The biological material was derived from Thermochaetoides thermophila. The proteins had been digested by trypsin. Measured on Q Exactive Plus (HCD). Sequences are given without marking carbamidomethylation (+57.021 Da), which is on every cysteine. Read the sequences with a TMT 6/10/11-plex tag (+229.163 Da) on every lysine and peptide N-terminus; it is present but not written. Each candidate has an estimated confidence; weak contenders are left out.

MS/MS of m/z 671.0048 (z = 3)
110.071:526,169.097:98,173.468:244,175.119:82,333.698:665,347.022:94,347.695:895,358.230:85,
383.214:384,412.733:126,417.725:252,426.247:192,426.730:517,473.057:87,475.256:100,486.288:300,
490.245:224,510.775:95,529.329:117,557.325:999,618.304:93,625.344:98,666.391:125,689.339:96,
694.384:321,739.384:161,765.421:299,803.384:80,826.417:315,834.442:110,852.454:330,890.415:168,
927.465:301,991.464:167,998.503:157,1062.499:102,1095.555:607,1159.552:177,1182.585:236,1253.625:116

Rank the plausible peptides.
QQAHASPATSNAQPM[Oxidation]AR, probability 99%

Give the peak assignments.
- 110.071: immonium H
- 169.097: internal PA
- 175.119: y1
- 347.695: b4 2+
- 358.230: b1
- 383.214: b5 2+
- 417.725: b6-H2O 2+
- 426.247: y4-CH4SO
- 426.730: b6 2+
- 475.256: b7 2+
- 486.288: b2
- 490.245: y4
- 510.775: b8 2+
- 529.329: a3
- 557.325: b3
- 618.304: y5
- 625.344: y6-CH4SO
- 666.391: a4
- 689.339: y6
- 694.384: b4
- 739.384: y7-CH4SO
- 765.421: b5
- 803.384: y7
- 826.417: y8-CH4SO
- 834.442: b6-H2O
- 852.454: b6
- 890.415: y8
- 927.465: y9-CH4SO
- 991.464: y9
- 998.503: y10-CH4SO
- 1062.499: y10
- 1095.555: y11-CH4SO
- 1159.552: y11
- 1182.585: y12-CH4SO
- 1253.625: y13-CH4SO